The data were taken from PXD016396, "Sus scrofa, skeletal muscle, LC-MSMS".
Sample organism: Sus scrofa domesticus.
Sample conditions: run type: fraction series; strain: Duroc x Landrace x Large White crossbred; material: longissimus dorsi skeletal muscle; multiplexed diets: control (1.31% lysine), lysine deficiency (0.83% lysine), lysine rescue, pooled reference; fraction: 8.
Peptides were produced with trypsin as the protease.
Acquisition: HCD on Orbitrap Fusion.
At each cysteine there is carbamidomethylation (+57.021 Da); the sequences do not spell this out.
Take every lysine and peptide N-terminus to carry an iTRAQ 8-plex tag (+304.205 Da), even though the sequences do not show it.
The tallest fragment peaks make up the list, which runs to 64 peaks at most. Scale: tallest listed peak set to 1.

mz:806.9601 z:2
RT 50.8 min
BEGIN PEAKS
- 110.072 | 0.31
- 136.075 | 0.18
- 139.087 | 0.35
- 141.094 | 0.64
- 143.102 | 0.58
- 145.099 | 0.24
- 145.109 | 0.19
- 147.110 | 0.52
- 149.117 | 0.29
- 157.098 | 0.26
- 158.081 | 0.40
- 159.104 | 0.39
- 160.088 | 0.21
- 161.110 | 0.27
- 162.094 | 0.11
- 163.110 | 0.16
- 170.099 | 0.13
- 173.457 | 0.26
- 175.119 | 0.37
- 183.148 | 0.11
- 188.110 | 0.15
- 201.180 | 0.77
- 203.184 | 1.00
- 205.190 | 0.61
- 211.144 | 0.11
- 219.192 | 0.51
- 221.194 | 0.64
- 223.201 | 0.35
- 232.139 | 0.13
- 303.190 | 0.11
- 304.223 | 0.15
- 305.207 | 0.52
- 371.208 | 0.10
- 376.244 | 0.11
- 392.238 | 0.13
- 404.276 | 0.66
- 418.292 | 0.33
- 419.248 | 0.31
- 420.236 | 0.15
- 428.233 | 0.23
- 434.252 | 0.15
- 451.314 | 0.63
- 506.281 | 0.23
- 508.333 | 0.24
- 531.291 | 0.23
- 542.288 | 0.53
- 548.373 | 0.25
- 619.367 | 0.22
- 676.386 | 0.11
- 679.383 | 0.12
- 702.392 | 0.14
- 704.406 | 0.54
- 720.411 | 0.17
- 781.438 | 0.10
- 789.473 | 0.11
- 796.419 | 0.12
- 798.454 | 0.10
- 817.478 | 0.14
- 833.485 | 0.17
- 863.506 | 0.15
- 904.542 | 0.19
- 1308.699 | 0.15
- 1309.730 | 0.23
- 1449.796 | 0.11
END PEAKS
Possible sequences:
* VWNLANCK [90%]
Modifications: only the fixed ones | Molecular formula: C58[13C]14H117N19[15N]2O18S | Theoretical neutral mass: 1611.9017 Da | Precursor mass error: +2.5 ppm | Intensity explained: 11% | Protein: Small ribosomal subunit protein RACK1 (RACK1, P63246) | Residues: 176-183 | Taxon: Sus scrofa | Observed mass: 1611.906 Da
Ion assignments: 451.314 = y1, 796.419 = y4, 404.276 = b1, 817.478 = b4, 305.207 = intact tag